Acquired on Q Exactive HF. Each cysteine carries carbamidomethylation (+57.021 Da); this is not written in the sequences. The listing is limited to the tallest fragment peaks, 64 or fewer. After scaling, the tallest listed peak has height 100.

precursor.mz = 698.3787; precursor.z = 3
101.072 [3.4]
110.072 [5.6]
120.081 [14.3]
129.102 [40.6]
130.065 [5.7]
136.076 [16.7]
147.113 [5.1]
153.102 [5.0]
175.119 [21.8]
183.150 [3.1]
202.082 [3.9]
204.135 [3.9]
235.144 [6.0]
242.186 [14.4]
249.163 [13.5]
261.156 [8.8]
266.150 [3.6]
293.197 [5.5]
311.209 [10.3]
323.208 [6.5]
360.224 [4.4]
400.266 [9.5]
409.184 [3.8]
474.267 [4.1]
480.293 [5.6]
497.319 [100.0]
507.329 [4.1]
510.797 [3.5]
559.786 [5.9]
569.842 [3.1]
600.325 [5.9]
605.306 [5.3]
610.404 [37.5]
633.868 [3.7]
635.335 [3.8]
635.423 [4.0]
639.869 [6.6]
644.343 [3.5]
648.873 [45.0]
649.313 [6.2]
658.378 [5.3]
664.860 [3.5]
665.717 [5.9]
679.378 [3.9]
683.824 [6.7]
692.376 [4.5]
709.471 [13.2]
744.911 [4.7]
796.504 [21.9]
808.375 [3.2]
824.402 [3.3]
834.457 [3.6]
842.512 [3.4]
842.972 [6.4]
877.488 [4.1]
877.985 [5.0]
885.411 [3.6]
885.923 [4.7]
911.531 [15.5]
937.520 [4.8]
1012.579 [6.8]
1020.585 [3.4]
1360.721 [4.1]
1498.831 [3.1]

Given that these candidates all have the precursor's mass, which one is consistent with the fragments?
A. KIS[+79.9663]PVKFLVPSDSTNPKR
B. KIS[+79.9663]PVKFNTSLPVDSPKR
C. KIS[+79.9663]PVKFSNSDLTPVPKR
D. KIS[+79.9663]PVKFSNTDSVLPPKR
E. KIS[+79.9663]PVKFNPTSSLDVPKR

Option D. A count of matched b and y ions gives 8 for A, 9 for B, 9 for C, 16 for D and 9 for E.

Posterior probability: 0.99
Ion assignments:
y1 175.119
y3 400.266
y4 497.319
y4^2+ 249.163
y5 610.404
y6 709.471
y7 796.504
y8 911.531
y9 1012.579
y12 1360.721
y13^2+ 744.911
y15^2+ 842.972
b2 242.186
b3 409.184
b5 605.306
b11^2+ 649.313
y4-NH3 480.293
y15-NH3^2+ 834.457
y16-H3PO4^2+ 877.488
b3-H3PO4 311.209
b5-H3PO4 507.329
b6-H3PO4 635.423
b11-H3PO4^2+ 600.325
b12-H2O^2+ 683.824
b14-H3PO4 1498.831
p-H3PO4^3+ 665.717
p-H2O^3+ 692.376
internal SN 202.082
internal PPK 323.208
F immonium 120.081
y16-H3PO4^2+ isotope 877.985